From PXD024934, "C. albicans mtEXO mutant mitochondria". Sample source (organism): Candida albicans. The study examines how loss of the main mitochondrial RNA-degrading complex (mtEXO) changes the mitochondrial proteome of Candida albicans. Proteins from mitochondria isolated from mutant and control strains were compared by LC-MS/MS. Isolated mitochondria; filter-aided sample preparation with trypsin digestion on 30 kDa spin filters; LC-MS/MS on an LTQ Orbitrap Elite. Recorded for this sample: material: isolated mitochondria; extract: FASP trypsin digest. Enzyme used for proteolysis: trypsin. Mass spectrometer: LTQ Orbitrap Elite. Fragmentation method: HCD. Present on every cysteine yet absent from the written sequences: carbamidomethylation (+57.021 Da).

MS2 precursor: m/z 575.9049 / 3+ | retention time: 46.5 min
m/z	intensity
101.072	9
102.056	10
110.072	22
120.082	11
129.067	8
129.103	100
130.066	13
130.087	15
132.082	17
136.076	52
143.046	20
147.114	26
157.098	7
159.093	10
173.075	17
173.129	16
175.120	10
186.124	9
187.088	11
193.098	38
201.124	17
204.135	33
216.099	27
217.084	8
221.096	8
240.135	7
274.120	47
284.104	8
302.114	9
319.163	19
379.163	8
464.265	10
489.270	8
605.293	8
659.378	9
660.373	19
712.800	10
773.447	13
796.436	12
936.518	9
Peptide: DWDSEKEQEEMDGK
Confidence: high
Other contenders: none
Modifications: none
Elemental formula: C70H104N18O31S
Precursor error: +5.4 ppm
Protein match: Mitochondrial import inner membrane translocase subunit TIM50 (TIM50, Q59W44)
Organism: Candida albicans
Observed mass: 1724.693 Da
Assigned peaks: 129.103 y1-H2O | 274.120 a2 | 204.135 y2 | 147.114 y1 | 319.163 y3 | 130.087 y1-NH3 | 159.093 Imm-W | 102.056 Imm-E | 712.800 y12++ | 302.114 b2 | 186.124 y2-H2O | 101.072 Imm-Q | 284.104 b2-H2O